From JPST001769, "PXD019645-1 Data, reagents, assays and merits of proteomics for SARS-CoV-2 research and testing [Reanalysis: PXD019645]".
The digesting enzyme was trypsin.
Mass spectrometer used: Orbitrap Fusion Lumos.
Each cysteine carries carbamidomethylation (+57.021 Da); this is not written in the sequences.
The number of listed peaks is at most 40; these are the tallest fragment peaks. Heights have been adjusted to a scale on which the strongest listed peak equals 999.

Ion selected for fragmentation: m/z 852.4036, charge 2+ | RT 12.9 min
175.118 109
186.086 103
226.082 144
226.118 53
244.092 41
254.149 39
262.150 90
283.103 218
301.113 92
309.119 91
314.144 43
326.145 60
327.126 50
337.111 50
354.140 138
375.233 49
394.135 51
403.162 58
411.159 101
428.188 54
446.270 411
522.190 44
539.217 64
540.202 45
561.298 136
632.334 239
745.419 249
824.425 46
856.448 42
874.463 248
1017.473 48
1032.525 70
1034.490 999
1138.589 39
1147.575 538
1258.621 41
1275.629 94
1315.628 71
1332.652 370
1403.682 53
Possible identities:
1. ENGAGQICELADALSR, almost certain, 99%
PTMs: only the fixed ones; Molecular formula: C68H114N22O27S; Calculated mass: 1702.7944 Da; Precursor mass error: -1.1 ppm; Intensity explained: 87%; Precursor neutral mass: 1702.793 Da; Order taken from the database: E1-N2
Peak assignments: 175.118 = y1 +R | 262.150 = y2 +S | 375.233 = y3 +L | 446.270 = y4 +A | 561.298 = y5 +D | 632.334 = y6 +A | 745.419 = y7 +L | 874.463 = y8 +E | 1034.490 = y9 +C | 1147.575 = y10 +I | 1275.629 = y11 +Q | 1332.652 = y12 +G | 1403.682 = y13 +A | 244.092 = b2 +EN | 301.113 = b3 +G | 856.448 = y8-H2O | 1017.473 = y9-NH3 | 1315.628 = y12-NH3 | 226.082 = b2-H2O | 283.103 = b3-H2O | 354.140 = b4-H2O | 411.159 = b5-H2O | 539.217 = b6-H2O | 540.202 = b6-NH3 | 186.086 = int. GQ | 314.144 = int. GAGQ | 403.162 = int. ICE